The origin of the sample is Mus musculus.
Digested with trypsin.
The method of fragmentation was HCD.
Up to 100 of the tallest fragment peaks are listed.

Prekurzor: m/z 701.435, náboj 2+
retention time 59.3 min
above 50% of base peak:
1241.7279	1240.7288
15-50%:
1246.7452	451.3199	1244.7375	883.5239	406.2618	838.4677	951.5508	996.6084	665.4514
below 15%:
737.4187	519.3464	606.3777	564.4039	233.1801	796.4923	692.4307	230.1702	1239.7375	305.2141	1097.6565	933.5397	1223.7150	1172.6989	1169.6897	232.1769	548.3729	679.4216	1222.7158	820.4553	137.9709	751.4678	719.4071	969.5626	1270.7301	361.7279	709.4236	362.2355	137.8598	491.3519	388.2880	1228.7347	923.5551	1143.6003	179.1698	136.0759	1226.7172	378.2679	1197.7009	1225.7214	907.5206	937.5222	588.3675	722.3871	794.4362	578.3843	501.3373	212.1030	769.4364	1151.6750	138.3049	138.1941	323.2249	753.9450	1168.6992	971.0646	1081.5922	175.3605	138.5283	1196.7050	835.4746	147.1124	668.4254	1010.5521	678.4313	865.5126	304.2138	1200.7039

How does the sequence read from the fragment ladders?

Charge 2+ and m/z 701.435 put the neutral mass of the precursor at 1400.855 Da.

y ions in order from the C-terminus, measured from water plus a proton (19.018):
y1 451.3199: +432.3021 = K(+304.21)
y2 564.4039: +113.0840 = L/I
y3 665.4514: +101.0475 = T
y4 796.4923: +131.0409 = M
y5 883.5239: +87.0316 = S
y6 996.6084: +113.0845 = L/I
MH+ exceeds the last y ion by 405.25, corresponding to T with the terminal +304.21

b series (read from the N-terminus; start 1.007, a proton):
b1 406.2618: +405.2545 = T with the terminal +304.21
b2 519.3464: +113.0846 = L/I
b3 606.3777: +87.0313 = S
b4 737.4187: +131.0410 = M
b5 838.4677: +101.0490 = T
b6 951.5508: +113.0831 = L/I
MH+ less water exceeds the last b ion by 432.30, corresponding to K(+304.21)

The spectrum is assigned to (tmtpro)-TLSMTLK(tmtpro), calculated mass 1400.856 Da. The mass differences alone cannot distinguish L from I.

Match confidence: 99%
Ion assignments: 451.3199: y_1 +K(tmtpro), 564.4039: y_2 +L, 665.4514: y_3 +T, 796.4923: y_4 +M, 883.5239: y_5 +S, 996.6084: y_6 +L, 406.2618: b_1 +(tmtpro)-T, 519.3464: b_2 +L, 606.3777: b_3 +S, 737.4187: b_4 +M, 838.4677: b_5 +T, 951.5508: b_6 +L, 865.5126: y_5-H2O, 501.3373: b_2-H2O, 588.3675: b_3-H2O, 719.4071: b_4-H2O, 820.4553: b_5-H2O, 933.5397: b_6-H2O, 378.2679: a_1, 491.3519: a_2, 578.3843: a_3, 709.4236: a_4, 923.5551: a_6, 692.4307: precursor-H2O++, 305.2141: whole tag